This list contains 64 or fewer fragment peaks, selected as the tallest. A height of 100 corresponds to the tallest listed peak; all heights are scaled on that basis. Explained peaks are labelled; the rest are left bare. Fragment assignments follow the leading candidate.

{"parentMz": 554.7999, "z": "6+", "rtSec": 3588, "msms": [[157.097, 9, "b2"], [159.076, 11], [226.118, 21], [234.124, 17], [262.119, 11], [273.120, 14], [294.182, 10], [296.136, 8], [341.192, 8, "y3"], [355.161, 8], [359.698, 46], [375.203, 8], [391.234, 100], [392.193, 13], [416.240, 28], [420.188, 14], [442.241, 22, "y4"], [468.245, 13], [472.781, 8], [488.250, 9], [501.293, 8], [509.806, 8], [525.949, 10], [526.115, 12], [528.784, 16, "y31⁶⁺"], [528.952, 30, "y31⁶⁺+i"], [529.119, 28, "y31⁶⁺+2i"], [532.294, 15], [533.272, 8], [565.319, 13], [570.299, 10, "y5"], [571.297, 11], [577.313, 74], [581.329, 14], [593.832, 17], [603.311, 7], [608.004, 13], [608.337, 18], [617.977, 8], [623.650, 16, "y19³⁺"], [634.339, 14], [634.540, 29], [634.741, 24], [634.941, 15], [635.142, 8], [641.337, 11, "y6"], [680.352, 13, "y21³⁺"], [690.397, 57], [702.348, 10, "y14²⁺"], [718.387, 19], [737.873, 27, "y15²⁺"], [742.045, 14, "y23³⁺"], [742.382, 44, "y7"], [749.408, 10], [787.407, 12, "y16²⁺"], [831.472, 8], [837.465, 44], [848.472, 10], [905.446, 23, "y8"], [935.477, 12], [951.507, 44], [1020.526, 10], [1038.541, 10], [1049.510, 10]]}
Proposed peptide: GVPQEIIHLIGQGISAHVAGAAGNKYTAQTGHK [strong, 90%]
Modifications: none
Molecular formula: C146H235N45O44
Calculated monoisotopic mass: 3322.7535 Da
Intensity explained: 25%
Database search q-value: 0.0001
Neutral mass: 3322.756 Da

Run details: The material is from Drosophila melanogaster. The sample: material: ovary; genotype: transgenic Zucchini-TurboID; treatment: bait: Zucchini-TurboID; extract: streptavidin-enriched biotinylated peptides. enzyme=trypsin. Instrument: Orbitrap Eclipse; fragmentation: HCD.